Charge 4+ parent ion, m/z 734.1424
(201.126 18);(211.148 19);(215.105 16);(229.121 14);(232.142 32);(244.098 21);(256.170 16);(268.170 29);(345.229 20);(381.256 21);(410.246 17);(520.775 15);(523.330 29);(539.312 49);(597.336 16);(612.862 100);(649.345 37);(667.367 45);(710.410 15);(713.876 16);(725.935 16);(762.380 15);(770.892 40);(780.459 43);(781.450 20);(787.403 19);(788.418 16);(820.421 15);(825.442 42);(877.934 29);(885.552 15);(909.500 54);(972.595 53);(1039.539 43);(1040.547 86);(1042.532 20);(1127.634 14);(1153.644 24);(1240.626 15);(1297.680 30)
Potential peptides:
1. AALPGILSELDVDVNEGSLMELQGHIGR, probability 99%
Modifications: none | Molecular formula: C126H209N35O43S | Precursor mass error: +15.0 ppm | Explained intensity: 65% | Backbone bonds with an ion: 16 of 27 | Protein match: Nuclear pore complex protein Nup205 (NUP205, Q92621) | Protein positions: 1683-1710 | Taxon: Homo sapiens | Order taken from the database: A1-L3, P4-G5, L7-V12, G17-S18, G24-H25, G27-R28
Fragment ions:
(201.126 18) (int. LS);(211.148 19) (int. LP);(215.105 16) (int. DV);(229.121 14) (int. LD);(232.142 32) (y2);(244.098 21) (none);(256.170 16) (b3);(268.170 29) (int. LPG);(345.229 20) (y3);(381.256 21) (int. LPGI);(410.246 17) (b5);(520.775 15) (y9++);(523.330 29) (b6);(539.312 49) (y5);(597.336 16) (int. PGILSE);(612.862 100) (none);(649.345 37) (y12++);(667.367 45) (y6);(710.410 15) (none);(713.876 16) (y13++);(725.935 16) (none);(762.380 15) (y14-NH3++);(770.892 40) (y14++);(780.459 43) (y7);(781.450 20) (none);(787.403 19) (none);(788.418 16) (none);(820.421 15) (y15++);(825.442 42) (none);(877.934 29) (y16++);(885.552 15) (none);(909.500 54) (y8);(972.595 53) (none);(1039.539 43) (none);(1040.547 86) (y9);(1042.532 20) (none);(1127.634 14) (none);(1153.644 24) (y10);(1240.626 15) (none);(1297.680 30) (y12)

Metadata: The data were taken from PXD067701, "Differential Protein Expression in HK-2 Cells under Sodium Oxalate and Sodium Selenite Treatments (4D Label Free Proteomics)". The sample was sourced from Homo sapiens. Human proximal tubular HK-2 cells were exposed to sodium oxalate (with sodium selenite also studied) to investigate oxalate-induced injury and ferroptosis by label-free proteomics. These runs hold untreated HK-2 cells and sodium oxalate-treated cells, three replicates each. Peptides were produced with trypsin as the protease. Fragmentation was carried out by HCD, with Q Exactive as the instrument.